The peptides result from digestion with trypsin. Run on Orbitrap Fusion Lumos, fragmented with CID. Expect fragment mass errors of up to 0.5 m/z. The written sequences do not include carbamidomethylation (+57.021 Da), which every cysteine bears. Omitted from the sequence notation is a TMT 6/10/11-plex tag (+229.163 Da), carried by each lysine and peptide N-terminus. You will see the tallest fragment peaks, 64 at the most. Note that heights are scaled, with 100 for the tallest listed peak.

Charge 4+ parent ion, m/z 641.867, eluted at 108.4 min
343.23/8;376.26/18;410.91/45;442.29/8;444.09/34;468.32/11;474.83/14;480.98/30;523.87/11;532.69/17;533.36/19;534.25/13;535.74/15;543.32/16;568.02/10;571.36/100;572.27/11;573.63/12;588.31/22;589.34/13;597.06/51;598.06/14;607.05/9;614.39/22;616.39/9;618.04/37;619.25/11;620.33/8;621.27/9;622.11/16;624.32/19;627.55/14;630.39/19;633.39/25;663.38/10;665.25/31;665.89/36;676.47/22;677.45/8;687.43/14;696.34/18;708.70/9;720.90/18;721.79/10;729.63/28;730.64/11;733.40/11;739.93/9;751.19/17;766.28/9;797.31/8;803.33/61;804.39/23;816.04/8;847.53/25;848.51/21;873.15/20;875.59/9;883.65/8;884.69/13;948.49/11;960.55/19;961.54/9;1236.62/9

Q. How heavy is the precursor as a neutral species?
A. A neutral mass of 2563.439 Da follows from (m/z − 1.00728) × 4.

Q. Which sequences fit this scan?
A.
1. IVFSGNLFQHQEDSKK (99%)

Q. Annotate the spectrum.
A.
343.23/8 [b1];376.26/18 [y1];410.91/45 [y3++];442.29/8 [b2];444.09/34 [n/a];468.32/11 [y4++];474.83/14 [n/a];480.98/30 [b7++ or y8-H2O+++];523.87/11 [n/a];532.69/17 [n/a];533.36/19 [n/a];534.25/13 [n/a];535.74/15 [n/a];543.32/16 [n/a];568.02/10 [n/a];571.36/100 [b3-H2O];572.27/11 [b3-H2O isotope];573.63/12 [y10+++];588.31/22 [n/a];589.34/13 [n/a];597.06/51 [y6++];598.06/14 [n/a];607.05/9 [n/a];614.39/22 [n/a];616.39/9 [n/a];618.04/37 [b9++];619.25/11 [n/a];620.33/8 [n/a];621.27/9 [n/a];622.11/16 [n/a];624.32/19 [n/a];627.55/14 [n/a];630.39/19 [n/a];633.39/25 [n/a];663.38/10 [n/a];665.25/31 [y7++];665.89/36 [n/a];676.47/22 [b4];677.45/8 [b4 isotope];687.43/14 [n/a];696.34/18 [n/a];708.70/9 [n/a];720.90/18 [n/a];721.79/10 [n/a];729.63/28 [y8++];730.64/11 [n/a];733.40/11 [b5 or y2];739.93/9 [n/a];751.19/17 [b11++];766.28/9 [n/a];797.31/8 [n/a];803.33/61 [y9++];804.39/23 [n/a];816.04/8 [n/a];847.53/25 [b6];848.51/21 [n/a];873.15/20 [b13++];875.59/9 [n/a];883.65/8 [n/a];884.69/13 [n/a];948.49/11 [n/a];960.55/19 [b7];961.54/9 [b7 isotope];1236.62/9 [n/a]